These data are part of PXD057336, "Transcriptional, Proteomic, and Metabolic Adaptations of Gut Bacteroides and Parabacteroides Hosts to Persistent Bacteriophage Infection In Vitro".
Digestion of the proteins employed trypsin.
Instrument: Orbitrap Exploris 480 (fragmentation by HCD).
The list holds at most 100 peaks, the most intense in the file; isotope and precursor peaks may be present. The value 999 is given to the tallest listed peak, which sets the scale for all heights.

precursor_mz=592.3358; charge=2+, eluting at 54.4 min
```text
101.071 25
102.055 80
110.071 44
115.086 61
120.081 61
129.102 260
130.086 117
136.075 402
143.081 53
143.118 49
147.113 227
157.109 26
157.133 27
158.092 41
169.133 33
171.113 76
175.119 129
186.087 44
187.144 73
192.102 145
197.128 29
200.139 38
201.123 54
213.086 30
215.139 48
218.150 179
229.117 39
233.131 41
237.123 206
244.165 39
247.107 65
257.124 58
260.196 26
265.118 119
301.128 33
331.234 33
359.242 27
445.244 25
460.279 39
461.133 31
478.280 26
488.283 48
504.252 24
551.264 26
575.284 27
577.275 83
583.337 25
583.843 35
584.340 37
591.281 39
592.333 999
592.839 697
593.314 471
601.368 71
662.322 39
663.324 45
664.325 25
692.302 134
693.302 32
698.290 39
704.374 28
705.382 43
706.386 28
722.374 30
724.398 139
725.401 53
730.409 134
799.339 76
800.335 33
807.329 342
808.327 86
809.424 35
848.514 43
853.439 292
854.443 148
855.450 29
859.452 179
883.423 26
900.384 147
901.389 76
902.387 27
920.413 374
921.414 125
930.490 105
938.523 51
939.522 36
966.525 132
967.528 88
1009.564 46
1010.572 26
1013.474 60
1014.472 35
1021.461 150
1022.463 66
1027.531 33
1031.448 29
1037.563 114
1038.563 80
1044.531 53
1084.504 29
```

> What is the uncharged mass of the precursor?
M = (m/z − 1.00728) × 2 = 1182.657 Da.

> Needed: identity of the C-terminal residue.
Lysine (K)

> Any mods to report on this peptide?
No, nothing to report.

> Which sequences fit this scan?
RPELIDEIAK
Confidence in the match: 99%

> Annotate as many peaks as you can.
102.055 (Imm-E) | 129.102 (y1-H2O+) | 130.086 (y1-NH3+) | 147.113 (y1+) | 200.139 (y2-H2O+) | 201.123 (y2-NH3+) | 218.150 (y2+) | 331.234 (y3+) | 460.279 (y4+) | 478.280 (b4-H2O+) | 583.337 (p-H2O++) | 583.843 (p-H2O++ M+1) | 584.340 (p-H2O++ M+2) | 592.333 (p++) | 592.839 (p++ M+1) | 724.398 (b6+) | 725.401 (b6+ M+1) | 853.439 (b7+) | 854.443 (b7+ M+1) | 855.450 (b7+ M+2) | 966.525 (b8+) | 967.528 (b8+ M+1) | 1009.564 (y9-H2O+) | 1010.572 (y9-H2O+ M+1) | 1037.563 (b9+) | 1038.563 (b9+ M+1)
Probable second peptide in the scan: VAITTSC(cam)FER (2+), giving 171.113 (b2+) | 175.119 (y1+) | 698.290 (y5+) | 799.339 (y6+) | 900.384 (y7+) | 1013.474 (y8+) | 1084.504 (y9+)